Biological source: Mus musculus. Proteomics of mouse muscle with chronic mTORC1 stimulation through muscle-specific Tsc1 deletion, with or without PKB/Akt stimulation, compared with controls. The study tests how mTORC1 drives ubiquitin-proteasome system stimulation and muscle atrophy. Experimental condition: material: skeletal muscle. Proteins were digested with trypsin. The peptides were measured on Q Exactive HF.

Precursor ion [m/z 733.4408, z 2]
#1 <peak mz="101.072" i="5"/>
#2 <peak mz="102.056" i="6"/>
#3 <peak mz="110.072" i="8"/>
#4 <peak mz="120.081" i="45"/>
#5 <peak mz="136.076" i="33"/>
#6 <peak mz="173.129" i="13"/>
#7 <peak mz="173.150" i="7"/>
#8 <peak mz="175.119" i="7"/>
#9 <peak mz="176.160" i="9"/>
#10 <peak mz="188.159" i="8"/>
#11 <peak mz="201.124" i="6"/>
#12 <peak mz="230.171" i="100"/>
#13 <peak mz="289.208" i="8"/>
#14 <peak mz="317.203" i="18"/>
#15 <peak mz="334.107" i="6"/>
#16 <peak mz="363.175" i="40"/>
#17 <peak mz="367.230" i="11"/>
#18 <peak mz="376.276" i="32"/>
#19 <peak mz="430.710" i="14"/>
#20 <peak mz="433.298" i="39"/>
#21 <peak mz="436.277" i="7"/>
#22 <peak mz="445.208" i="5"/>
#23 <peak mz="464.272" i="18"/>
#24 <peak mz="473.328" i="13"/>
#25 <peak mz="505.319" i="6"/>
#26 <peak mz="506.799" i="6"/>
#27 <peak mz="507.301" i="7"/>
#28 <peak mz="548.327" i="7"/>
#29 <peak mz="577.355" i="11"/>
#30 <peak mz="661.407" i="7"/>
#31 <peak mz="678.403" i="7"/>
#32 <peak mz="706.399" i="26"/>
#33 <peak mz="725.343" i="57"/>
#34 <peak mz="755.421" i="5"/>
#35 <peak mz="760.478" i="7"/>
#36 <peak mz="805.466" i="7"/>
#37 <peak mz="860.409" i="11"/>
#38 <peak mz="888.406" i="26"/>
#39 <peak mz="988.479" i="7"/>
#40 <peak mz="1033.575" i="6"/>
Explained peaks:
- 376.276: y1 +K[+229.1629]
- 433.298: y2 +G
- 548.327: y3 +D
- 661.407: y4 +L
- 760.478: y5 +V
- 317.203: b1 +[+229.1629]-S
- 464.272: b2 +F
- 577.355: b3 +L
- 706.399: b4 +E
- 805.466: b5 +V
- 1033.575: b7 +LD
- 289.208: a1
- 436.277: a2
- 678.403: a4
- 102.056: immonium E
- 120.081: immonium F
- 230.171: cleaved tag
ID: [+229.1629]-SFLEVLDGK[+229.1629]
Probability correct: 99%
Modified residues: a TMT 6/10/11-plex tag on the N-terminus and a TMT 6/10/11-plex tag on K9 | Calculated mass: 1464.8594 Da | Precursor mass error: +5.2 ppm | Intensity explained: 53% | Source protein: Homer protein homolog 2 (Homer2, Q9QWW1) | Organism: Mus musculus | Measured neutral mass: 1464.867 Da